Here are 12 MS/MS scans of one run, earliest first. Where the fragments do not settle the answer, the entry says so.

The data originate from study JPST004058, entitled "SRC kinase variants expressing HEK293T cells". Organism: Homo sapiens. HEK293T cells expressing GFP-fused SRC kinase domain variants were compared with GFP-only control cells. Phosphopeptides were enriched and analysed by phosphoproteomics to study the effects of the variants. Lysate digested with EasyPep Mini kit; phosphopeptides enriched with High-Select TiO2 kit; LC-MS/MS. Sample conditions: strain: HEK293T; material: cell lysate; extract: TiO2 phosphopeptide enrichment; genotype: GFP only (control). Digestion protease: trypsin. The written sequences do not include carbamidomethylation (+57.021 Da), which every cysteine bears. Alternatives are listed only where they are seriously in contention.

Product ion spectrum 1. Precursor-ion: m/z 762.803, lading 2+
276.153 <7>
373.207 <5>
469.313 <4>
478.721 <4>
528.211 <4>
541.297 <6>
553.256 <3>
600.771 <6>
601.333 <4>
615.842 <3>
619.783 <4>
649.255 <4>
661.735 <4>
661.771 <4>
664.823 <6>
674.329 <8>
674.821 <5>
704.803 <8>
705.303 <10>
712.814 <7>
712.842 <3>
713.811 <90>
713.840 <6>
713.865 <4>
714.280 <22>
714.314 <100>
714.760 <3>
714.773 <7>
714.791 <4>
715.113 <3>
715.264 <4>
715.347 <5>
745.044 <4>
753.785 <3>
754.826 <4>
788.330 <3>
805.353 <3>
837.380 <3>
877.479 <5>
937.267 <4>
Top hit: TKS[Phospho]RS[Phospho]PS[Phospho]PAPEK (0.30); T[Phospho]KSRS[Phospho]PS[Phospho]PAPEK (0.20); T[Phospho]KS[Phospho]RSPS[Phospho]PAPEK (0.05); none of these (0.45)
Peak annotations, assuming the first:
276.153 <7> <y2>
373.207 <5> <y3>
469.313 <4> <?>
478.721 <4> <?>
528.211 <4> <?>
541.297 <6> <y5>
553.256 <3> <b4>
600.771 <6> <?>
601.333 <4> <?>
615.842 <3> <?>
619.783 <4> <?>
649.255 <4> <?>
661.735 <4> <?>
661.771 <4> <?>
664.823 <6> <?>
674.329 <8> <?>
674.821 <5> <?>
704.803 <8> <?>
705.303 <10> <?>
712.814 <7> <?>
712.842 <3> <?>
713.811 <90> <prec-98^2>
713.840 <6> <?>
713.865 <4> <?>
714.280 <22> <?>
714.314 <100> <?>
714.760 <3> <?>
714.773 <7> <?>
714.791 <4> <?>
715.113 <3> <?>
715.264 <4> <?>
715.347 <5> <?>
745.044 <4> <?>
753.785 <3> <prec-18^2>
754.826 <4> <?>
788.330 <3> <y7-17>
805.353 <3> <y7>
837.380 <3> <?>
877.479 <5> <?>
937.267 <4> <?>

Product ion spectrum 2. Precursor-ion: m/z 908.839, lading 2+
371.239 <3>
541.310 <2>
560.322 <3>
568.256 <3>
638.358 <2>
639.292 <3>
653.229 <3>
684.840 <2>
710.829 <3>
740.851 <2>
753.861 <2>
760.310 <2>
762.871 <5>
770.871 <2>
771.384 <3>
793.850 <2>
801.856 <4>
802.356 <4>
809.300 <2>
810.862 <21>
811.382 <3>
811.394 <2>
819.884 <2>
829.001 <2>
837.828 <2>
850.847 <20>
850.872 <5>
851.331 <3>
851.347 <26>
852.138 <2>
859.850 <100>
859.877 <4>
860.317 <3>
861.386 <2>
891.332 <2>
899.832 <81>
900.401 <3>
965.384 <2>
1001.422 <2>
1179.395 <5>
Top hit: EAS[Phospho]RES[Phospho]SRDTS[Phospho]PVR (0.30); EAS[Phospho]RESS[Phospho]RDTS[Phospho]PVR (0.30); none of these (0.40)
Peak annotations, assuming the first:
371.239 <3> <y3>
541.310 <2> <y5-98>
560.322 <3> <?>
568.256 <3> <?>
638.358 <2> <?>
639.292 <3> <y5>
653.229 <3> <b5>
684.840 <2> <?>
710.829 <3> <?>
740.851 <2> <?>
753.861 <2> <?>
760.310 <2> <?>
762.871 <5> <?>
770.871 <2> <?>
771.384 <3> <?>
793.850 <2> <?>
801.856 <4> <?>
802.356 <4> <?>
809.300 <2> <?>
810.862 <21> <?>
811.382 <3> <?>
811.394 <2> <?>
819.884 <2> <?>
829.001 <2> <?>
837.828 <2> <?>
850.847 <20> <?>
850.872 <5> <?>
851.331 <3> <?>
851.347 <26> <?>
852.138 <2> <?>
859.850 <100> <prec-98^2>
859.877 <4> <?>
860.317 <3> <?>
861.386 <2> <?>
891.332 <2> <?>
899.832 <81> <prec-18^2>
900.401 <3> <?>
965.384 <2> <b8-98>
1001.422 <2> <?>
1179.395 <5> <?>

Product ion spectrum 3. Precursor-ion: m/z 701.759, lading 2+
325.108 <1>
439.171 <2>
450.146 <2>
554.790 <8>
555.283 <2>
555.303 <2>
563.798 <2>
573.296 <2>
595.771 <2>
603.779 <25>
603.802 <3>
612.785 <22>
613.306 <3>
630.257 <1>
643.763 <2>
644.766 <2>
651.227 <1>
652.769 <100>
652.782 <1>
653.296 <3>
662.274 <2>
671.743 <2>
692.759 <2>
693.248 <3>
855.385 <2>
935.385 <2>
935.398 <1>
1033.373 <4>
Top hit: S[Phospho]RGS[Phospho]PRYS[Phospho]PR (0.75); none of these (0.25)
Peak annotations:
325.108 <1> <?>
439.171 <2> <y3>
450.146 <2> <b4-98>
554.790 <8> <?>
555.283 <2> <?>
555.303 <2> <?>
563.798 <2> <?>
573.296 <2> <?>
595.771 <2> <?>
603.779 <25> <?>
603.802 <3> <?>
612.785 <22> <?>
613.306 <3> <?>
630.257 <1> <?>
643.763 <2> <?>
644.766 <2> <?>
651.227 <1> <?>
652.769 <100> <prec-98^2>
652.782 <1> <?>
653.296 <3> <?>
662.274 <2> <?>
671.743 <2> <?>
692.759 <2> <prec-18^2>
693.248 <3> <prec-17^2>
855.385 <2> <y6>
935.385 <2> <?>
935.398 <1> <?>
1033.373 <4> <b8-98>

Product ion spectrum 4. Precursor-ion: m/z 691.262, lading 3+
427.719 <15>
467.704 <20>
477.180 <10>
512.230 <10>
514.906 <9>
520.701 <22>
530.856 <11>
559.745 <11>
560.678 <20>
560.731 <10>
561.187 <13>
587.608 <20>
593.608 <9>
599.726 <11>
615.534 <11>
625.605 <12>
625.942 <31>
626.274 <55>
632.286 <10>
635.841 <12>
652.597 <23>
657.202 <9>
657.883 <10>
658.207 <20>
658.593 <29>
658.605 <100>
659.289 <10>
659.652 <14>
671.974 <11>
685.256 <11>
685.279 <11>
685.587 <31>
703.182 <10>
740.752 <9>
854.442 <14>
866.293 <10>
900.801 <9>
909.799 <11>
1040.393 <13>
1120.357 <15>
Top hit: RPDHS[Phospho]GGS[Phospho]PS[Phospho]PPTSEPAR (0.60); none of these (0.40)
Peak annotations:
427.719 <15> <y8^2>
467.704 <20> <?>
477.180 <10> <b9-98^2>
512.230 <10> <PPTSE internal>
514.906 <9> <?>
520.701 <22> <?>
530.856 <11> <?>
559.745 <11> <y10^2>
560.678 <20> <b10-98^2>
560.731 <10> <?>
561.187 <13> <?>
587.608 <20> <?>
593.608 <9> <?>
599.726 <11> <?>
615.534 <11> <?>
625.605 <12> <?>
625.942 <31> <?>
626.274 <55> <?>
632.286 <10> <b6-98>
635.841 <12> <?>
652.597 <23> <?>
657.202 <9> <?>
657.883 <10> <?>
658.207 <20> <b11^2>
658.593 <29> <?>
658.605 <100> <prec-98^3>
659.289 <10> <?>
659.652 <14> <?>
671.974 <11> <?>
685.256 <11> <prec-18^3>
685.279 <11> <?>
685.587 <31> <prec-17^3>
703.182 <10> <?>
740.752 <9> <?>
854.442 <14> <y8>
866.293 <10> <?>
900.801 <9> <y16-18^2>
909.799 <11> <y16^2>
1040.393 <13> <?>
1120.357 <15> <b10-98>

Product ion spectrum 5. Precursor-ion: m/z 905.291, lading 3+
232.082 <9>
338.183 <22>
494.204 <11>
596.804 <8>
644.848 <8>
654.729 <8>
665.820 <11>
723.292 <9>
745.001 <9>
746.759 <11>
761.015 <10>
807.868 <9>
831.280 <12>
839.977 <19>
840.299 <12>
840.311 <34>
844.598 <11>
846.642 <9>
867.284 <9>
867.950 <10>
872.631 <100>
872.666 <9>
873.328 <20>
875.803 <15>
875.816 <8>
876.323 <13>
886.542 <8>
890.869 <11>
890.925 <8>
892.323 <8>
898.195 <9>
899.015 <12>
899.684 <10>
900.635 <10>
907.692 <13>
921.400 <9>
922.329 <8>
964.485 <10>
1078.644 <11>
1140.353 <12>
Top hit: NS[Phospho]DRS[Phospho]EDGYHS[Phospho]DGDYGEHDYR (0.20); NS[Phospho]DRS[Phospho]EDGY[Phospho]HSDGDYGEHDYR (0.10); none of these (0.70)
Peak annotations, assuming the first:
232.082 <9> <?>
338.183 <22> <y2>
494.204 <11> <?>
596.804 <8> <?>
644.848 <8> <?>
654.729 <8> <?>
665.820 <11> <?>
723.292 <9> <?>
745.001 <9> <?>
746.759 <11> <?>
761.015 <10> <?>
807.868 <9> <?>
831.280 <12> <?>
839.977 <19> <?>
840.299 <12> <?>
840.311 <34> <?>
844.598 <11> <?>
846.642 <9> <?>
867.284 <9> <y14-17^2>
867.950 <10> <?>
872.631 <100> <prec-98^3>
872.666 <9> <?>
873.328 <20> <?>
875.803 <15> <?>
875.816 <8> <y14^2>
876.323 <13> <y14^2 isotope>
886.542 <8> <?>
890.869 <11> <?>
890.925 <8> <?>
892.323 <8> <?>
898.195 <9> <?>
899.015 <12> <?>
899.684 <10> <?>
900.635 <10> <?>
907.692 <13> <?>
921.400 <9> <y7-18>
922.329 <8> <?>
964.485 <10> <?>
1078.644 <11> <?>
1140.353 <12> <?>

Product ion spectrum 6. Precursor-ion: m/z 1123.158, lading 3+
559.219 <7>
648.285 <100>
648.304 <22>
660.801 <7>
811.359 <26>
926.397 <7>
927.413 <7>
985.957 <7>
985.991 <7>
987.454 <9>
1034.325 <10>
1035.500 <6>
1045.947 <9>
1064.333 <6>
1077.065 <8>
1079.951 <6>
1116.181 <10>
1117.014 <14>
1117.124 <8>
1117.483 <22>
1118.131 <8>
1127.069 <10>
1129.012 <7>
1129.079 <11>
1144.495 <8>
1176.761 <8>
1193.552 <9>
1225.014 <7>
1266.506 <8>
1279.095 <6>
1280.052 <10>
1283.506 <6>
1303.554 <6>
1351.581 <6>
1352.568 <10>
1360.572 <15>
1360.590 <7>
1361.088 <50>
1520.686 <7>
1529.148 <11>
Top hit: NAEQN[Deamidated]GPVDGQGDNPGPQAAEQGTDTAVPSDSDK (0.50); N[Deamidated]AEQNGPVDGQGDNPGPQAAEQGTDTAVPSDSDK (0.05); none of these (0.45)
Peak annotations, assuming the first:
559.219 <7> <?>
648.285 <100> <y6>
648.304 <22> <?>
660.801 <7> <y13^2>
811.359 <26> <b8>
926.397 <7> <b9>
927.413 <7> <?>
985.957 <7> <y20^2>
985.991 <7> <?>
987.454 <9> <?>
1034.325 <10> <?>
1035.500 <6> <?>
1045.947 <9> <?>
1064.333 <6> <?>
1077.065 <8> <?>
1079.951 <6> <?>
1116.181 <10> <?>
1117.014 <14> <?>
1117.124 <8> <?>
1117.483 <22> <prec-17^3>
1118.131 <8> <?>
1127.069 <10> <?>
1129.012 <7> <y23^2>
1129.079 <11> <?>
1144.495 <8> <?>
1176.761 <8> <?>
1193.552 <9> <?>
1225.014 <7> <?>
1266.506 <8> <b13-17>
1279.095 <6> <?>
1280.052 <10> <?>
1283.506 <6> <b13>
1303.554 <6> <y13-17>
1351.581 <6> <?>
1352.568 <10> <?>
1360.572 <15> <?>
1360.590 <7> <?>
1361.088 <50> <?>
1520.686 <7> <y15>
1529.148 <11> <?>

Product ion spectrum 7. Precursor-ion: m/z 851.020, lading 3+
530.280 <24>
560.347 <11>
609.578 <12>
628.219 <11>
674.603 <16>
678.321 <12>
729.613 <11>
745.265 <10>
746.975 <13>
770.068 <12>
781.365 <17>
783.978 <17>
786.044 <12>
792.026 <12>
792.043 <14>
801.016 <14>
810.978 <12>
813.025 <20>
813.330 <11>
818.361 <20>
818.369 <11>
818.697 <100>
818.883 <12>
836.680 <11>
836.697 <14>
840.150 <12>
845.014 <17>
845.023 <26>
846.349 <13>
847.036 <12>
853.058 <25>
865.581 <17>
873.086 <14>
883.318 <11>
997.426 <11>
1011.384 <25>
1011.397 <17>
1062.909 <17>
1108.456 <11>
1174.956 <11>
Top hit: no reliable match

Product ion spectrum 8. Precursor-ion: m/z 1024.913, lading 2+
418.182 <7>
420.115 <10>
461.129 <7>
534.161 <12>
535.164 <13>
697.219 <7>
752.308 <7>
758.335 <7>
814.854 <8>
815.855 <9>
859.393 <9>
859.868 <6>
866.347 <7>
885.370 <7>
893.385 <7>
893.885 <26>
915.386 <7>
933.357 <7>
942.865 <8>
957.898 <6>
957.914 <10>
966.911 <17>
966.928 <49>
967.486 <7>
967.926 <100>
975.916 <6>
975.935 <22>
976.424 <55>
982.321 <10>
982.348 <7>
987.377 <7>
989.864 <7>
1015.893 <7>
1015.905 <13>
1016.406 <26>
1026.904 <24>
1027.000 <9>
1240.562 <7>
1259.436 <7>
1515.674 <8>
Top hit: QKFM[Oxidation]CEVQVEGYNY[Phospho]TG (0.55); QKFM[Oxidation]CEVQVEGYNYT[Phospho]G (0.05); none of these (0.40)
Peak annotations, assuming the first:
418.182 <7> <?>
420.115 <10> <y3>
461.129 <7> <?>
534.161 <12> <y4>
535.164 <13> <?>
697.219 <7> <y5>
752.308 <7> <?>
758.335 <7> <b12^2>
814.854 <8> <?>
815.855 <9> <?>
859.393 <9> <?>
859.868 <6> <?>
866.347 <7> <?>
885.370 <7> <?>
893.385 <7> <?>
893.885 <26> <?>
915.386 <7> <?>
933.357 <7> <?>
942.865 <8> <?>
957.898 <6> <?>
957.914 <10> <?>
966.911 <17> <?>
966.928 <49> <?>
967.486 <7> <?>
967.926 <100> <?>
975.916 <6> <prec-98^2>
975.935 <22> <?>
976.424 <55> <?>
982.321 <10> <?>
982.348 <7> <y8>
987.377 <7> <b15^2>
989.864 <7> <?>
1015.893 <7> <?>
1015.905 <13> <prec-18^2>
1016.406 <26> <prec-17^2>
1026.904 <24> <?>
1027.000 <9> <?>
1240.562 <7> <?>
1259.436 <7> <?>
1515.674 <8> <b12>

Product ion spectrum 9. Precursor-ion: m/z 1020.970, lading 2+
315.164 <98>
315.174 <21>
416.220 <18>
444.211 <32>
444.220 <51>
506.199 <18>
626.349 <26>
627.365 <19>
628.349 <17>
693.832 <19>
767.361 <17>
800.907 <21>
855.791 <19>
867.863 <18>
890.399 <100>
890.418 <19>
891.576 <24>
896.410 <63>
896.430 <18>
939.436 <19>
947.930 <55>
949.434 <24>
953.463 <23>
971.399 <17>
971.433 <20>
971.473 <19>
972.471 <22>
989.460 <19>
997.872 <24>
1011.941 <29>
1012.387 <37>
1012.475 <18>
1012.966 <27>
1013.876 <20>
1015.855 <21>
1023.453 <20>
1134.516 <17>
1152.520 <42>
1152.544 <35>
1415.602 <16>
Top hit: EASRPPEEPSAPS[Phospho]PTLPAQ (0.80); none of these (0.20)
Peak annotations:
315.164 <98> <y3>
315.174 <21> <ASR internal>
416.220 <18> <?>
444.211 <32> <?>
444.220 <51> <b4>
506.199 <18> <?>
626.349 <26> <y6>
627.365 <19> <?>
628.349 <17> <?>
693.832 <19> <?>
767.361 <17> <b7>
800.907 <21> <?>
855.791 <19> <?>
867.863 <18> <?>
890.399 <100> <y8>
890.418 <19> <?>
891.576 <24> <?>
896.410 <63> <b8>
896.430 <18> <?>
939.436 <19> <?>
947.930 <55> <b18^2>
949.434 <24> <?>
953.463 <23> <?>
971.399 <17> <?>
971.433 <20> <?>
971.473 <19> <?>
972.471 <22> <?>
989.460 <19> <?>
997.872 <24> <?>
1011.941 <29> <?>
1012.387 <37> <?>
1012.475 <18> <?>
1012.966 <27> <?>
1013.876 <20> <?>
1015.855 <21> <?>
1023.453 <20> <?>
1134.516 <17> <b11-17>
1152.520 <42> <?>
1152.544 <35> <?>
1415.602 <16> <?>

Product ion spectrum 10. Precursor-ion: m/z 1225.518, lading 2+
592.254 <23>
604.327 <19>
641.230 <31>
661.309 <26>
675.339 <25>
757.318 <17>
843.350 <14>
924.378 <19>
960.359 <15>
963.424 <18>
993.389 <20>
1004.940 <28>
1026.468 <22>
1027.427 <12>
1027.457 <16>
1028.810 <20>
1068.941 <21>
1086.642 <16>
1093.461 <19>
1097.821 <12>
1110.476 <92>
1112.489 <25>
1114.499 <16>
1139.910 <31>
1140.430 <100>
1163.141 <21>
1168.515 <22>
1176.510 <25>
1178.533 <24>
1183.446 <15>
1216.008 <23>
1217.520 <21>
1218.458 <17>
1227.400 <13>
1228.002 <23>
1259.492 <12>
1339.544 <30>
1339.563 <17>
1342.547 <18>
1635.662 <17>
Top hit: YLAEDSNMSVPSEPSS[Phospho]PQSSTR as its M+1 isotope (0.35); YLAEDSNMSVPSEPS[Phospho]SPQSSTR as its M+1 isotope (0.15); YLAEDSNMSVPS[Phospho]EPSSPQSSTR as its M+1 isotope (0.10); none of these (0.40)
Peak annotations, assuming the first:
592.254 <23> <b5>
604.327 <19> <?>
641.230 <31> <?>
661.309 <26> <?>
675.339 <25> <y6>
757.318 <17> <?>
843.350 <14> <?>
924.378 <19> <b8>
960.359 <15> <?>
963.424 <18> <?>
993.389 <20> <b9-18>
1004.940 <28> <?>
1026.468 <22> <?>
1027.427 <12> <?>
1027.457 <16> <?>
1028.810 <20> <?>
1068.941 <21> <?>
1086.642 <16> <?>
1093.461 <19> <b10-17>
1097.821 <12> <?>
1110.476 <92> <b10>
1112.489 <25> <?>
1114.499 <16> <?>
1139.910 <31> <?>
1140.430 <100> <?>
1163.141 <21> <?>
1168.515 <22> <?>
1176.510 <25> <?>
1178.533 <24> <?>
1183.446 <15> <?>
1216.008 <23> <prec-18^2>
1217.520 <21> <?>
1218.458 <17> <?>
1227.400 <13> <?>
1228.002 <23> <?>
1259.492 <12> <?>
1339.544 <30> <y12>
1339.563 <17> <?>
1342.547 <18> <?>
1635.662 <17> <?>

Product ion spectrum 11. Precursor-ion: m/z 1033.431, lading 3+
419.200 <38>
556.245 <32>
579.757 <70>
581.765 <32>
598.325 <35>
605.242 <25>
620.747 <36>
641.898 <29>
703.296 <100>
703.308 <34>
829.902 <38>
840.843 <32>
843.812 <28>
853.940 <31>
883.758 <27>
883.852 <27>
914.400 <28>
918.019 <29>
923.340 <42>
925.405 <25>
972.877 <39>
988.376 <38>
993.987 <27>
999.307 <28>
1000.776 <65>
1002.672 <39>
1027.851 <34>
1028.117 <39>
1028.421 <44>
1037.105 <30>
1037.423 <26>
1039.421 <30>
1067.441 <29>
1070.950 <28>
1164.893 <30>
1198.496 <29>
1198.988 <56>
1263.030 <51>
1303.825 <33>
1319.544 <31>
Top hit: TSADAQEPASPVVS[Phospho]PQQS[Phospho]PPTS[Phospho]PHTWR (0.45); none of these (0.55)
Peak annotations:
419.200 <38> <?>
556.245 <32> <b6-18>
579.757 <70> <y9^2>
581.765 <32> <?>
598.325 <35> <?>
605.242 <25> <?>
620.747 <36> <?>
641.898 <29> <?>
703.296 <100> <b7>
703.308 <34> <?>
829.902 <38> <?>
840.843 <32> <?>
843.812 <28> <?>
853.940 <31> <?>
883.758 <27> <?>
883.852 <27> <?>
914.400 <28> <?>
918.019 <29> <?>
923.340 <42> <y14^2>
925.405 <25> <?>
972.877 <39> <y15^2>
988.376 <38> <?>
993.987 <27> <?>
999.307 <28> <?>
1000.776 <65> <prec-98^3>
1002.672 <39> <?>
1027.851 <34> <?>
1028.117 <39> <?>
1028.421 <44> <?>
1037.105 <30> <?>
1037.423 <26> <?>
1039.421 <30> <?>
1067.441 <29> <?>
1070.950 <28> <y17^2>
1164.893 <30> <?>
1198.496 <29> <y20^2>
1198.988 <56> <y20^2 isotope>
1263.030 <51> <y21^2>
1303.825 <33> <?>
1319.544 <31> <?>

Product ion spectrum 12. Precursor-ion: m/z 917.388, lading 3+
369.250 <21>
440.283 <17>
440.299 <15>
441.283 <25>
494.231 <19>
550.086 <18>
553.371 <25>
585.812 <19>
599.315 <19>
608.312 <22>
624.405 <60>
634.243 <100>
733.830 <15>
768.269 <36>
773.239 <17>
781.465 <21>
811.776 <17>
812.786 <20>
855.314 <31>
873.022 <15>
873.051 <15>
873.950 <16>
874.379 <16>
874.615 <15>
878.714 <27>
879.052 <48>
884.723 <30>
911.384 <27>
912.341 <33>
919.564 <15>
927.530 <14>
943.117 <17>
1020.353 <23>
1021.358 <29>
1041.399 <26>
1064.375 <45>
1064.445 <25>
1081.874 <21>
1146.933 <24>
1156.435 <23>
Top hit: LAALALASSENSSST[Phospho]PEECEEMSEK (0.30); LAALALASSENSSS[Phospho]TPEECEEMSEK (0.30); LAALALASSENSS[Phospho]STPEECEEMSEK (0.20); LAALALASSENS[Phospho]SSTPEECEEMSEK (0.10)
Peak annotations, assuming the first:
369.250 <21> <b4>
440.283 <17> <b5>
440.299 <15> <?>
441.283 <25> <?>
494.231 <19> <y4>
550.086 <18> <?>
553.371 <25> <b6>
585.812 <19> <?>
599.315 <19> <?>
608.312 <22> <?>
624.405 <60> <b7>
634.243 <100> <y10^2>
733.830 <15> <?>
768.269 <36> <y12^2>
773.239 <17> <?>
781.465 <21> <?>
811.776 <17> <y13^2>
812.786 <20> <?>
855.314 <31> <y14^2>
873.022 <15> <?>
873.051 <15> <?>
873.950 <16> <?>
874.379 <16> <?>
874.615 <15> <?>
878.714 <27> <?>
879.052 <48> <?>
884.723 <30> <prec-98^3>
911.384 <27> <prec-18^3>
912.341 <33> <y7>
919.564 <15> <?>
927.530 <14> <b10>
943.117 <17> <?>
1020.353 <23> <y17^2>
1021.358 <29> <?>
1041.399 <26> <y8>
1064.375 <45> <?>
1064.445 <25> <?>
1081.874 <21> <?>
1146.933 <24> <y20-18^2>
1156.435 <23> <?>